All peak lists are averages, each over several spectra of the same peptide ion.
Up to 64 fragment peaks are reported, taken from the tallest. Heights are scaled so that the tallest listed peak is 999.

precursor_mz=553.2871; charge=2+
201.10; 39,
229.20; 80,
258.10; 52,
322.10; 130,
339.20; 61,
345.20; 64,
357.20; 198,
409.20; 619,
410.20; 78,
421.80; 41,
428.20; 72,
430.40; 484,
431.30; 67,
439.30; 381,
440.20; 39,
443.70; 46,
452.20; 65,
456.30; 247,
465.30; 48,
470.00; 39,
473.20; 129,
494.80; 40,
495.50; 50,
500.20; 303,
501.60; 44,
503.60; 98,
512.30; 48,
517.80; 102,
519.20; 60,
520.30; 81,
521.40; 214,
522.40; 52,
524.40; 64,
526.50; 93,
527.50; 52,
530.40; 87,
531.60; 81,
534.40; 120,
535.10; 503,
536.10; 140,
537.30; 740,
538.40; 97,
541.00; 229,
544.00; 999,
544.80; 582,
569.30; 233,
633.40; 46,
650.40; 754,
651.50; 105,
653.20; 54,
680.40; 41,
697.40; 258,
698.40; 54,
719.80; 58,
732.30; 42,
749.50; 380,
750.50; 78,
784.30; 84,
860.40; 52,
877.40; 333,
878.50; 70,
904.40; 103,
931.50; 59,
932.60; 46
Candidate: VEQVLQSM(ox)R
ID confidence: high
Modified residues: oxidation on M8
Formula: C45H80N14O16S
Matched intensity: 60%
Bonds covered: 7 of 8
Protein match: Protein hob3 (hob3, Q9UUM7)
Residues: 245-253
Taxon: Schizosaccharomyces pombe
Order not shown by the fragments: V1-E2
Labelled peaks: p-H2O(2+) 544.00; y5 650.40; y4 537.30; y3 409.20; y7(2+) 439.30; y6 749.50; y7 877.40; b6 697.40; b4 456.30; b5 569.30; b3 357.20; y2 322.10; y5 M+1 651.50; y4 M+1 538.40; b7 784.30; y4-NH3 520.30; b2 229.20; y3 M+1 410.20; y6 M+1 750.50; y7 M+1 878.50; b3-H2O 339.20; y4-H2O 519.20; b8 931.50; b6 M+1 698.40; y7-NH3 860.40; y5-NH3 633.40; y6-NH3 732.30; b6-NH3 680.40; a2 201.10

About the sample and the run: The material is from Schizosaccharomyces pombe. Fragmentation | CID. Fragments were measured at unit resolution, so match them within 0.5 m/z.